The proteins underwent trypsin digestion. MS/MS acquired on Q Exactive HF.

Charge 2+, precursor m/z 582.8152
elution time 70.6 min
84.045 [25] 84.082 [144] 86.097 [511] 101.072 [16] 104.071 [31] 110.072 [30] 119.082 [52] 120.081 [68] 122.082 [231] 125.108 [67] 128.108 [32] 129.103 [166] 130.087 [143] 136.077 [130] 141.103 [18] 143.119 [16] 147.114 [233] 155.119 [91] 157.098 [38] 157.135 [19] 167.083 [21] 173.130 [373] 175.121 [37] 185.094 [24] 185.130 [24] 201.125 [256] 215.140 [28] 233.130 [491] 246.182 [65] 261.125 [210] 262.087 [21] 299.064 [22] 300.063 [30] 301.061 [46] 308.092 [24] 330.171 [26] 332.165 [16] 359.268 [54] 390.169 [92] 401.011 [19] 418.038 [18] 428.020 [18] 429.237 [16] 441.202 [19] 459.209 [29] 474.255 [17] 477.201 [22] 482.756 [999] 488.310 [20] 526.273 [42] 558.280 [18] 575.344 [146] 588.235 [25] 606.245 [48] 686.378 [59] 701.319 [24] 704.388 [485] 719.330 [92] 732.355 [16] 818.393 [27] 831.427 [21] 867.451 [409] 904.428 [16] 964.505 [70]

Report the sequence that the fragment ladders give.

Converting the precursor at m/z 582.8152 (2+) to neutral mass gives 1163.616 Da.

Beginning at water plus a proton (19.018), read the y ions from the C-terminus:
y1 147.114: +128.096 = K
y2 246.182: +99.068 = V
y3 359.268: +113.086 = L/I
y4 488.310: +129.042 = E
y5 575.344: +87.034 = S
y6 704.388: +129.044 = E
y7 867.451: +163.063 = Y
y8 964.505: +97.054 = P
Spacing between the final y ion and MH+: 200.12 = a gap that fits L/I + S, or T + V (order open)

Result: [200.12]PYESELVK, incomplete where a mass is shown. Leu and Ile weigh the same, so both are written L.

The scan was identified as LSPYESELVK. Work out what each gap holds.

LS weighs 200.116, for the gap of 200.12.
The peptide's calculated mass is 1163.607 Da.

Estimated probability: 0.99
Fragment matches:
imm(E-18): 84.045
imm(K-17): 84.082
imm(L/I): 86.097
y(1)-18: 129.103
y(1)-17: 130.087
imm(Y): 136.077
y(1): 147.114
int SP-28: 157.098
int SP-18: 167.083
a(2): 173.130
int SP: 185.094
b(2): 201.125
int PY-28: 233.130
y(2): 246.182
int PY: 261.125
int SEL: 330.171
y(3): 359.268
int PYE: 390.169
int SELV: 429.237
int ESEL: 459.209
int SPYE: 477.201
y(8)(2+): 482.756
y(4): 488.310
y(9)(2+): 526.273
y(5): 575.344
int PYESE: 606.245
y(6)-18: 686.378
y(6): 704.388
int PYESEL: 719.330
y(7): 867.451
y(8): 964.505